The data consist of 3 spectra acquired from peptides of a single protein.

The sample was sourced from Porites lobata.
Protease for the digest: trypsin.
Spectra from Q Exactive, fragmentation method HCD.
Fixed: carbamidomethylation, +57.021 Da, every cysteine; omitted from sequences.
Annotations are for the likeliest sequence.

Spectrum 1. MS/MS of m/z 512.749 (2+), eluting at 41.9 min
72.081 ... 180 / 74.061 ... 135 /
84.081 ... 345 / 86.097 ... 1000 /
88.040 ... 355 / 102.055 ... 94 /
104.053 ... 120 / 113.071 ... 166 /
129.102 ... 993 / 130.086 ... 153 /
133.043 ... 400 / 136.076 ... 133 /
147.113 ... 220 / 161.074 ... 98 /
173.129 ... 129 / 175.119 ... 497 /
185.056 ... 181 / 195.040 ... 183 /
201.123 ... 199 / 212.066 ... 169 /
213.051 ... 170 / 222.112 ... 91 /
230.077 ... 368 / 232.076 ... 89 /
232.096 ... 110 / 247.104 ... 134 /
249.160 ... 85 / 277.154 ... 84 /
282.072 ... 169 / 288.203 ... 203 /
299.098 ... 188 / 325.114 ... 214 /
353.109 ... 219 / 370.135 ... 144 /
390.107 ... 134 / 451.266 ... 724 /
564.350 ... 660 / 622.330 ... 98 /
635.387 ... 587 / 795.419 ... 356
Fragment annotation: 175.119 is y1, 288.203 is y2, 451.266 is y3, 564.350 is y4, 635.387 is y5, 795.419 is y6, 230.077 is b2, 390.107 is b3, 212.066 is b2-H2O, 213.051 is b2-NH3, 88.040 is a1, 232.076 is internal CA, 249.160 is internal IY-CO, 277.154 is internal IY, 86.097 is L/I immonium, 133.043 is C(cam) immonium, 136.076 is Y immonium
Assignment: DNCAIYIR [high]

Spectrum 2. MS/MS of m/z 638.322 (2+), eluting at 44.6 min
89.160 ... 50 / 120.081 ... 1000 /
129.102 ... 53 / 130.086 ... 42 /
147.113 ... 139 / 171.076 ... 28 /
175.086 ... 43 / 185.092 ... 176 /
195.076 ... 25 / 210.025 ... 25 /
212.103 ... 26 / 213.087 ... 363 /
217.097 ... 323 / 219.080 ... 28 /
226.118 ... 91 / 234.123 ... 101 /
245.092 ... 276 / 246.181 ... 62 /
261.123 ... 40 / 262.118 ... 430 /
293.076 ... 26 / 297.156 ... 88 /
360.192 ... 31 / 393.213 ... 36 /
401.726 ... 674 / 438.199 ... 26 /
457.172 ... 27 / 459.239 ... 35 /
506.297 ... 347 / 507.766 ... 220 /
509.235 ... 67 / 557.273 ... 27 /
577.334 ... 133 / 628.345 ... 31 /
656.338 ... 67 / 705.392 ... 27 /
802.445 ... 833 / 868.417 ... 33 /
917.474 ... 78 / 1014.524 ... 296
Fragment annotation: 147.113 is y1, 246.181 is y2, 506.297 is y4, 577.334 is y5, 705.392 is y6, 802.445 is y7, 401.726 is y7^2, 917.474 is y8, 459.239 is y8^2, 1014.524 is y9, 507.766 is y9^2, 262.118 is b2, 129.102 is y1-H2O, 130.086 is y1-NH3, 393.213 is y7-NH3^2, 245.092 is b2-NH3, 457.172 is b4-NH3, 234.123 is a2, 185.092 is internal PD-CO, 212.103 is internal NP, 213.087 is internal PD, 226.118 is internal PQ, 261.123 is internal PY, 297.156 is internal PQA, 360.192 is internal PYV, 438.199 is internal PDPQ, 509.235 is internal PDPQA, 557.273 is internal PQAPY, 656.338 is internal PQAPYV, 120.081 is F immonium
Assignment: FNPDPQAPYVK [high]

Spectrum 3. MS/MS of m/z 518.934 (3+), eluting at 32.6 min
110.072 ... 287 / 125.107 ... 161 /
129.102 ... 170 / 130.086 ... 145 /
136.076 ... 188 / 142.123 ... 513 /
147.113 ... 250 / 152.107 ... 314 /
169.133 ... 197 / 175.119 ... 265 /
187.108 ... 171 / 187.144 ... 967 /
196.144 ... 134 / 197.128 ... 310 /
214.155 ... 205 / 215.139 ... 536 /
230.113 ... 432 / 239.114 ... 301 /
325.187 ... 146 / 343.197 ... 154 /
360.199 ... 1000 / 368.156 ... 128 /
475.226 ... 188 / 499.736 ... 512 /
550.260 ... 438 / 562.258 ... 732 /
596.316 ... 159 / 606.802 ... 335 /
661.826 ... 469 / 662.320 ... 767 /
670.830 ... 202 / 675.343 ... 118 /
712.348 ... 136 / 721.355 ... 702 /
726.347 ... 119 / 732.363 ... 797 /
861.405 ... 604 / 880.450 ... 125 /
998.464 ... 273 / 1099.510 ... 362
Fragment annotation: 175.119 is y1, 360.199 is y3, 475.226 is y4, 562.258 is y5, 675.343 is y6, 732.363 is y7, 861.405 is y8, 998.464 is y9, 499.736 is y9^2, 1099.510 is y10, 550.260 is y10^2, 606.802 is y11^2, 670.830 is y12^2, 721.355 is y13^2, 215.139 is b2, 343.197 is b3, 880.450 is b8, 661.826 is y12-H2O^2, 662.320 is y12-NH3^2, 712.348 is y13-H2O^2, 197.128 is b2-H2O, 325.187 is b3-H2O, 187.144 is a2, 230.113 is internal TQ, 239.114 is internal TH, 368.156 is internal THE, 110.072 is H immonium
Assignment: LTQITHEGISDGQR [high]

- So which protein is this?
  Alpha-glucosidase (PLOB_00004535, A0ABN8N9R5).

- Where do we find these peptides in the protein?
  FNPDPQAPYVK (64-74), DNCAIYIR (786-793), LTQITHEGISDGQR (852-865).

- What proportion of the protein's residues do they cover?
  The covered part amounts to 33 of 953 residues (3%).